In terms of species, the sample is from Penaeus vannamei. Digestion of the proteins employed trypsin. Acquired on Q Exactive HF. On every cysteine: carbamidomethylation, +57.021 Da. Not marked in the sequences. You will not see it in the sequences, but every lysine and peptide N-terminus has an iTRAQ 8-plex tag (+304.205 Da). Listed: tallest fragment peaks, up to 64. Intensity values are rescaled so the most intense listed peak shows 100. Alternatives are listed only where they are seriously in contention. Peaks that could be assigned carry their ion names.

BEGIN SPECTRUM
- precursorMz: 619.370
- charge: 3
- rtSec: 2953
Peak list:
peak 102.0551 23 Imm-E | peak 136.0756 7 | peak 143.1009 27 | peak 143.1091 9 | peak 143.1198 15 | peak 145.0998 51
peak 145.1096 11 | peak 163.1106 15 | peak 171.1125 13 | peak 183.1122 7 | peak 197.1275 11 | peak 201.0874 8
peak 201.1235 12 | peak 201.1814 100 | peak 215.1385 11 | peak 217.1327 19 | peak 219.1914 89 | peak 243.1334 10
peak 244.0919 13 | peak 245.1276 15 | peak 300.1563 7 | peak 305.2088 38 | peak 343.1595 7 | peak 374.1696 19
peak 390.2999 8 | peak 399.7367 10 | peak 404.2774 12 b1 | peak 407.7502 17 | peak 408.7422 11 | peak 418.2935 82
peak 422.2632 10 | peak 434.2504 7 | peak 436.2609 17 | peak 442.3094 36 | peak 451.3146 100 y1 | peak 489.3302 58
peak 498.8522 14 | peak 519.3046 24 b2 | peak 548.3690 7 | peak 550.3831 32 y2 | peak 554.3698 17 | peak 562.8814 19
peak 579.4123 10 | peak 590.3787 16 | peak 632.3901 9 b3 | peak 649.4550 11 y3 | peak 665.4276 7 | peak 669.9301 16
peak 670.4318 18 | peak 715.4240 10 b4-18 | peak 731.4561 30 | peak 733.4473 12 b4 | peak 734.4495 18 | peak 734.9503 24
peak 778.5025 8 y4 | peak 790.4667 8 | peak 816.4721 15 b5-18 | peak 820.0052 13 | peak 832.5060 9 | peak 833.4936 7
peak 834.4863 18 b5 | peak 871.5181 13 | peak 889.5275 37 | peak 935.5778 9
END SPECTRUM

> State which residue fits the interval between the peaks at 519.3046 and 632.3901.
The observed gap, 113.0855, agrees with the residue mass of leucine or isoleucine (L/I), 113.0841.

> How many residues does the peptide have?
The peptide is 11 residues long.

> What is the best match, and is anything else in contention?
VDLTTPFEVVK (near certain)

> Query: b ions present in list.
b1, b2, b3, b4 and b5.